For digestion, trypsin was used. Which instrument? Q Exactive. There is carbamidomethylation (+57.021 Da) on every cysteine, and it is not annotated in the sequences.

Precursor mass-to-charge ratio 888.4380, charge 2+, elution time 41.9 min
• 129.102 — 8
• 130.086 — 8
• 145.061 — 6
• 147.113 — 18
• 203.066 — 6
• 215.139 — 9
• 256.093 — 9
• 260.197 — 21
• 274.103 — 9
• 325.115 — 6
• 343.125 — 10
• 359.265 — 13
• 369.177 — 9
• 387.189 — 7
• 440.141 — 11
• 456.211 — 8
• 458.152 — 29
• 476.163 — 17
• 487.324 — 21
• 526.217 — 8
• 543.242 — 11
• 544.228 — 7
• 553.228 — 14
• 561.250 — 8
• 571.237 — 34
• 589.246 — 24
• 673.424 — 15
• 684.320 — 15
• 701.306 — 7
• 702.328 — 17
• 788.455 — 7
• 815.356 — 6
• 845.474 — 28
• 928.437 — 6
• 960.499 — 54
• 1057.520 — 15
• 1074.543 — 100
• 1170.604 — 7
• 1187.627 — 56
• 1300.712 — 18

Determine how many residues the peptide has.
Residues: 17.

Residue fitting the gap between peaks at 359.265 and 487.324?
The gap comes to 128.059. The residue that fits is glutamine (Q), residue mass 128.059.

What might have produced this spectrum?
DSN(deam)GTLLNDGDSVQVIK
Confidence in the match: 95%

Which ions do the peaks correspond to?
y1 147.113; y2 260.197; y3 359.265; y4 487.324; y6 673.424; y7 788.455; y8 845.474; y9 960.499; y10 1074.543; y11 1187.627; y12 1300.712; b2 203.066; b5 476.163; b6 589.246; b7 702.328; y1-H2O 129.102; y1-NH3 130.086; y10-NH3 1057.520; y11-NH3 1170.604; b5-H2O 458.152; b6-H2O 571.237; b7-H2O 684.320; a6 561.250; int(TL) 215.139; int(N(deam)GT-H2O) 256.093; int(N(deam)GT) 274.103; int(N(deam)GTL) 387.189

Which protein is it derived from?
Alkylphosphonate utilization protein (GPY51_00735, A0A6L9JHK0), residues 7 to 23.

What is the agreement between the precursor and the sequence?
Since the calculated m/z is 888.4365, the error works out to +1.7 ppm.